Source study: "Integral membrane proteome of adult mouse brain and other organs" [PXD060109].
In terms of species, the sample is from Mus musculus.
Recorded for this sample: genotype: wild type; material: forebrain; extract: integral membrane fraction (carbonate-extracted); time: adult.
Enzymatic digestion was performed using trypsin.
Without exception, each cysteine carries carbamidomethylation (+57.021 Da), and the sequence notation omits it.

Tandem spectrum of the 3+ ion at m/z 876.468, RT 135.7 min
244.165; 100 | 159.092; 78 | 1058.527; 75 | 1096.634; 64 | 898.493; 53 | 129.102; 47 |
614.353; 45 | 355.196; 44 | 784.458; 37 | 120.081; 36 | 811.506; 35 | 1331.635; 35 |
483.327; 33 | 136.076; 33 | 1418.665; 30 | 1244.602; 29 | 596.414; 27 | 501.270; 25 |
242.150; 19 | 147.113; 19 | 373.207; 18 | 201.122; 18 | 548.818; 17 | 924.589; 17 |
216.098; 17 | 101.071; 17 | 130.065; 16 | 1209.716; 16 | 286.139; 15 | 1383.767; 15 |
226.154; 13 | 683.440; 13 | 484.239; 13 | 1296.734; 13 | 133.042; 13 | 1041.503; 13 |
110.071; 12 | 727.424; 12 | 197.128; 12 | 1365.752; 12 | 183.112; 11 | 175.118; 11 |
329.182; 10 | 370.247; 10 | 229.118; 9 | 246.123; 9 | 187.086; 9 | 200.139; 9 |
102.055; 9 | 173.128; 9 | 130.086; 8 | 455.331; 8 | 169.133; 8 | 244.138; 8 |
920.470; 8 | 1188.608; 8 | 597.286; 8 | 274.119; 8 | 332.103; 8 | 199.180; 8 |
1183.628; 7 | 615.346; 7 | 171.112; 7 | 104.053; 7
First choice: KAGLILSQLGDLSSWCNGLLQEPK 0.99
Formula: C116H191N31O36S; Calculated monoisotopic mass: 2626.3789 Da; Bond coverage: 20 of 23; From protein: Astrotactin-1 (Astn1, Q61137); Position in protein: 1225-1248; Measured neutral mass: 2626.382 Da; Order not shown by the fragments: K1-A2, G3-L4, G10-D11
Fragment assignments: 147.113 y1; 244.165 y2; 373.207 y3; 501.270 y4; 614.353 y5; 727.424 y6; 784.458 y7; 898.493 y8; 1058.527 y9; 1244.602 y10; 1331.635 y11; 1418.665 y12; 200.139 b2; 370.247 b4; 483.327 b5; 596.414 b6; 683.440 b7; 811.506 b8; 924.589 b9; 1096.634 b11; 548.818 b11++; 1209.716 b12; 1296.734 b13; 1383.767 b14; 129.102 y1-H2O; 130.086 y1-NH3; 226.154 y2-H2O; 355.196 y3-H2O; 484.239 y4-NH3; 1041.503 y9-NH3; 183.112 b2-NH3; 120.081 b3-H2O++; 1365.752 b14-H2O; 1183.628 b22-H2O++; 455.331 a5; 171.112 int(GL); 173.128 int(LS-CO); 201.122 int(LS); 216.098 int(SQ); 229.118 int(DL); 242.150 int(QL); 246.123 int(SW-CO); 274.119 int(SW); 286.139 int(LGD); 329.182 int(LSQ); 332.103 int(CNG); 101.071 Imm-Q; 102.055 Imm-E; 133.042 Imm-C(cam); 159.092 Imm-W